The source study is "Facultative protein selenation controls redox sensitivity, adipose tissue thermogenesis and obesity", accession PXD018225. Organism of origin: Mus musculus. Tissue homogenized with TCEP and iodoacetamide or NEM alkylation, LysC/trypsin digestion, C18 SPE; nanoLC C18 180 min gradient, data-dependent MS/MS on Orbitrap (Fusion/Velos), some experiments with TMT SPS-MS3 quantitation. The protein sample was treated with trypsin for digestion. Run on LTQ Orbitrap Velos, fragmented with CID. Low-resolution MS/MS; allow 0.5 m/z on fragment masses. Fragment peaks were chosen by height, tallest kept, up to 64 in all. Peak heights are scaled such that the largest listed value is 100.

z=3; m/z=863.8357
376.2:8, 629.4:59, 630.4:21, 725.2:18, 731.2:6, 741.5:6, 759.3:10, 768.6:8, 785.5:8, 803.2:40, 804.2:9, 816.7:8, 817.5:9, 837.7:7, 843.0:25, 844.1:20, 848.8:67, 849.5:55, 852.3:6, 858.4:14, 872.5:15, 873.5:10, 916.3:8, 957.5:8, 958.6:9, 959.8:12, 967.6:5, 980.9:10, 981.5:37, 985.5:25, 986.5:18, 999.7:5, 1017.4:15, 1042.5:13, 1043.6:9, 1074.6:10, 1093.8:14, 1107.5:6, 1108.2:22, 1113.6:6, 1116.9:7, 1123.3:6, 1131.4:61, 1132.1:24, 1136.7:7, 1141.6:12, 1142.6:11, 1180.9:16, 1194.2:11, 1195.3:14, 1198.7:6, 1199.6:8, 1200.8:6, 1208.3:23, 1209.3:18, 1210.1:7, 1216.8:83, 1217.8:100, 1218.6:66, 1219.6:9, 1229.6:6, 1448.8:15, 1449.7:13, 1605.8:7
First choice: [+229.1629]-VNNS[+27.9949]SLIGVGYTQTLRPGVK[+229.1629] - 0.65 / [+229.1629]-VNNSS[+27.9949]LIGVGYTQTLRPGVK[+229.1629] - 0.20
Species: Mus musculus
Peaks accounted for (first sequence): 376.2 [y1], 629.4 [y4], 630.4 [y4 isotope], 725.2 [y11^2], 741.5 [b5-H2O], 759.3 [b5], 768.6 [y5-NH3], 785.5 [y5], 803.2 [y13^2], 872.5 [b6], 873.5 [b6 isotope], 916.3 [y15^2], 957.5 [a7], 959.8 [y16^2], 967.6 [b7-H2O], 980.9 [b16^2], 985.5 [b7], 986.5 [b7 isotope], 999.7 [y7], 1017.4 [y17^2], 1042.5 [b8], 1043.6 [b8 isotope], 1074.6 [y18^2], 1107.5 [b19^2], 1113.6 [a9], 1131.4 [y19^2], 1141.6 [b9], 1198.7 [b10], 1448.8 [y11], 1449.7 [y11 isotope]